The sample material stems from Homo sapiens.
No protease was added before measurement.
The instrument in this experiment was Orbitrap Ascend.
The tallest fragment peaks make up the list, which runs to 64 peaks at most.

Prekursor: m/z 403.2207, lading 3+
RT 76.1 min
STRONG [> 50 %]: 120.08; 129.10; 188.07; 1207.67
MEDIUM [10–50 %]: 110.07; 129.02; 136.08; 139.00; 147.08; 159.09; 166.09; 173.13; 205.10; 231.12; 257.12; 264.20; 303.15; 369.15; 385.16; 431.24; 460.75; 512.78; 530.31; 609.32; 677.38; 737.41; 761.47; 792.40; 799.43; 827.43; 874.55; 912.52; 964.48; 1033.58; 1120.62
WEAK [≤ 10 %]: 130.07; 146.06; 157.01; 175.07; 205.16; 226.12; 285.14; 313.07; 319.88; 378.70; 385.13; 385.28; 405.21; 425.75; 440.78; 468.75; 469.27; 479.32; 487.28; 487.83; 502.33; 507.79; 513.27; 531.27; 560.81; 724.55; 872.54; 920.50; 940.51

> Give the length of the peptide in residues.
A total of 10 residues.

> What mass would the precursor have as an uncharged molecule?
It comes to 1206.640 Da, via (m/z − 1.00728) × 3.

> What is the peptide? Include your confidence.
- SSLKDFVKHF, probability 99%

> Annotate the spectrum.
mz,ion
166.09,y(1)
303.15,y(2)
431.24,y(3)
530.31,y(4)
677.38,y(5)
792.40,y(6)
920.50,y(7)
460.75,y(7)++
1033.58,y(8)
1120.62,y(9)
560.81,y(9)++
175.07,b(2)
531.27,b(5)
285.14,y(2)-H2O
513.27,b(5)-H2O
512.78,b(9)-H2O++
147.08,a(2)
110.07,immonium H
120.08,immonium F